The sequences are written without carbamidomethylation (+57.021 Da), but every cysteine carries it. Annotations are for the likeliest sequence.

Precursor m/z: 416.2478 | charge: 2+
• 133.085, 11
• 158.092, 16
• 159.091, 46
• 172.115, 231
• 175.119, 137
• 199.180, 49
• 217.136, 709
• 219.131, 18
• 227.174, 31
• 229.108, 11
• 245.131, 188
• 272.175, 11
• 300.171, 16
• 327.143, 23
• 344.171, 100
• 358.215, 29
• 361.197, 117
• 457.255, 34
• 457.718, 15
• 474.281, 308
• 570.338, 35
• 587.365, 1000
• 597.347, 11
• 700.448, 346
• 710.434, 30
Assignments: 175.119: y1 +R | 361.197: y2 +W | 474.281: y3 +L | 587.365: y4 +L | 700.448: y5 +L | 245.131: b2 +ML | 358.215: b3 +L | 158.092: y1-NH3 | 344.171: y2-NH3 | 457.255: y3-NH3 | 570.338: y4-NH3 | 217.136: a2 | 199.180: internal-LL-CO | 227.174: internal-LL | 272.175: internal-LW-CO | 300.171: internal-LW | 159.091: imm(W)
Candidate peptides: {"MLLLWR": 0.99}
Mods: none; Molecular formula: C40H66N10O7S; Monoisotopic mass: 830.4837 Da; Precursor error: -3.1 ppm; Intensity explained: 90%; Protein's organism: Homo sapiens; Precursor neutral mass: 830.481 Da; Residues the ladder does not order: none

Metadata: The sample comes from Homo sapiens. The digesting enzyme was trypsin. Dissociation method: HCD.